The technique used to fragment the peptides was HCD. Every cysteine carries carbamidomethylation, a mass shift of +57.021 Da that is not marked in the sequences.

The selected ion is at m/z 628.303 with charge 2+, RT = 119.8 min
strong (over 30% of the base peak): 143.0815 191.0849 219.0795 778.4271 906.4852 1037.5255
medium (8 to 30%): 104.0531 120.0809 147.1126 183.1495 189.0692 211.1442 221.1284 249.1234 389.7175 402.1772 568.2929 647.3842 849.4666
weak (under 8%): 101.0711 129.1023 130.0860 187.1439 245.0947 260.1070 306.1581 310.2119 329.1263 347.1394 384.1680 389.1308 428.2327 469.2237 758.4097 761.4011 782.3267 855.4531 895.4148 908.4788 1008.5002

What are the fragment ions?
306.1581 [y2], 469.2237 [y3], 568.2929 [y4], 778.4271 [y6], 389.7175 [y6(2+)], 849.4666 [y7], 906.4852 [y8], 1037.5255 [y9], 219.0795 [b2], 761.4011 [y6-NH3], 389.1308 [b4-H2O], 191.0849 [a2], 183.1495 [int(PI-CO)], 189.0692 [int(MG)], 211.1442 [int(PI)], 260.1070 [int(MGA)], 310.2119 [int(PIV)], 104.0531 [immonium M]

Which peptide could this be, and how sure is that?
SMMGAPIVYRM
Assignment confidence: 99%